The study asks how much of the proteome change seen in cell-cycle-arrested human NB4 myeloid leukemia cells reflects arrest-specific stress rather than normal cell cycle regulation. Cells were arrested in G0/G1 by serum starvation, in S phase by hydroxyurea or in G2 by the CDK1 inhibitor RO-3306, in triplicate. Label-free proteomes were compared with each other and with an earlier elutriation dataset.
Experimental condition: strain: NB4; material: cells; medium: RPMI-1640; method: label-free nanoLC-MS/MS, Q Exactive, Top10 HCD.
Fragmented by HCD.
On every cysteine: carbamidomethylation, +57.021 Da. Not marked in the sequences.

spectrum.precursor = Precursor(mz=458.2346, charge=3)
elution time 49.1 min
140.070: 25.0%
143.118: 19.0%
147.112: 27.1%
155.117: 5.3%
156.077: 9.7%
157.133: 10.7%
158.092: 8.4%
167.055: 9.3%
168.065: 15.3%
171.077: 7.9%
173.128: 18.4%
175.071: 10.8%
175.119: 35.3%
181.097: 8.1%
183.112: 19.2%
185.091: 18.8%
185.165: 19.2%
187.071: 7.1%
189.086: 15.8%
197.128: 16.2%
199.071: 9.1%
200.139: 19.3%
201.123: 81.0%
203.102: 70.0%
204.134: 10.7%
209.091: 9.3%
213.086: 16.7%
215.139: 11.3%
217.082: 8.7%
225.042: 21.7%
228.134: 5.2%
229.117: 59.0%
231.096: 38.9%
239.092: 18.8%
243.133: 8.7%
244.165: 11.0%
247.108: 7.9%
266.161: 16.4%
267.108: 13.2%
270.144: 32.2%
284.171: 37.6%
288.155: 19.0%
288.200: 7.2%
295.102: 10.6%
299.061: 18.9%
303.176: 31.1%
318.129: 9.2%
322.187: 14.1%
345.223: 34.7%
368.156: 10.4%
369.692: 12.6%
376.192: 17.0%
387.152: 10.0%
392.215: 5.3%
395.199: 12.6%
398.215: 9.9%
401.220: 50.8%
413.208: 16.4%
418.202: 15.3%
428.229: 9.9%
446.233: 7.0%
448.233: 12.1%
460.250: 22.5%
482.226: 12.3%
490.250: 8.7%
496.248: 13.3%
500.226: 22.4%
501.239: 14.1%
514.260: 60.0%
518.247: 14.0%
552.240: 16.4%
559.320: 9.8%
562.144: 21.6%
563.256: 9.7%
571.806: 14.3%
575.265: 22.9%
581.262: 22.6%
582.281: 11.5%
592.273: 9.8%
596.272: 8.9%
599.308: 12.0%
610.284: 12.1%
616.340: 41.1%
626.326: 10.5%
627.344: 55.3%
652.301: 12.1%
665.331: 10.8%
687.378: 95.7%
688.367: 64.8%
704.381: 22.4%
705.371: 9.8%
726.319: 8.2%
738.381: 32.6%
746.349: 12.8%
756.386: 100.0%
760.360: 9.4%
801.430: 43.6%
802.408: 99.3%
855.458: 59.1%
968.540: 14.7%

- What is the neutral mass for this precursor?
  1371.682 Da. Working: subtract the proton mass 1.00728 from the m/z, then multiply by 3.

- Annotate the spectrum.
  147.112 (y1) | 203.102 (a2) | 213.086 (b2-H2O) | 231.096 (b2) | 266.161 (y2-H2O) | 270.144 (internal SSL-H2O) | 284.171 (y2) | 288.155 (internal SSL) | 318.129 (b3) | 368.156 (internal TEH) | 369.692 (y6-H2O^2) | 387.152 (b4-H2O) | 395.199 (y3-H2O) | 413.208 (y3) | 428.229 (y7^2) | 490.250 (a5) | 496.248 (y4-H2O) | 514.260 (y4) | 518.247 (b5) | 571.806 (y10^2) | 599.308 (b6-H2O) | 627.344 (y5) | 738.381 (y6-H2O) | 746.349 (b7) | 756.386 (y6) | 855.458 (y7) | 968.540 (y8)

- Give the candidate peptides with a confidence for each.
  {"TESSLVEITEHK": 0.99}

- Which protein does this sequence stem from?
  Protein SCAF11 (SCAF11, Q99590), residues 585 to 596.